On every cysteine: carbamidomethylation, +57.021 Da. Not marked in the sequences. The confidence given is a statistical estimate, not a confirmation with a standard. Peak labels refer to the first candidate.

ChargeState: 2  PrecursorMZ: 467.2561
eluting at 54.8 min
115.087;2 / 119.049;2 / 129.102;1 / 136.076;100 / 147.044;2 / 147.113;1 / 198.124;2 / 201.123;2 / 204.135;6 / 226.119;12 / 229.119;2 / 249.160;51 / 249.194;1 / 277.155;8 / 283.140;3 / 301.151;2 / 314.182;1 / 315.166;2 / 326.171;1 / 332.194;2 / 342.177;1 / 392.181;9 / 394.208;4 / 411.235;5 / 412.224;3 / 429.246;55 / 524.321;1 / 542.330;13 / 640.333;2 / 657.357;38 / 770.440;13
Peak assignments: 147.113 is y1 +K; 204.135 is y2 +G; 332.194 is y3 +Q; 429.246 is y4 +P; 542.330 is y5 +L; 657.357 is y6 +D; 770.440 is y7 +L; 277.155 is b2 +YL; 392.181 is b3 +D; 129.102 is y1-H2O; 314.182 is y3-H2O; 315.166 is y3-NH3; 411.235 is y4-H2O; 640.333 is y6-NH3; 249.160 is a2; 198.124 is PQ-CO internal; 201.123 is LD-CO internal; 226.119 is PQ internal; 229.119 is LD internal; 283.140 is PQG internal; 326.171 is DLP internal; 136.076 is imm Y
Suggested sequence: YLDLPQGK (confidence 0.99)
Chemical formula: C43H68N10O13; Calculated mass: 932.4967 Da; Error: +1.0 ppm; Cleavages seen: 7 of 7; Source protein: Glutamine synthetase (RvY_18510-1, A0A1D1WAJ9); Residues: 17-24; Order not shown by the fragments: none

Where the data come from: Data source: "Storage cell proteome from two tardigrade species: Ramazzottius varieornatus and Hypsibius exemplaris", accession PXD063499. Species in the dataset: Ramazzottius varieornatus and Hypsibius exemplaris. Storage cells from 100 starved adults per replicate isolated in HBSS, filtered (35 µm), processed with iST kit (lysis, trypsin digestion); nanoLC C18 120 min gradient, Orbitrap Exploris 480 with FAIMS (CV -45/-60), DDA HCD. Experimental condition: material: storage cells; treatment: starved 48 h. The digestion used trypsin. Spectra were acquired by HCD fragmentation; the instrument was Orbitrap Exploris 480.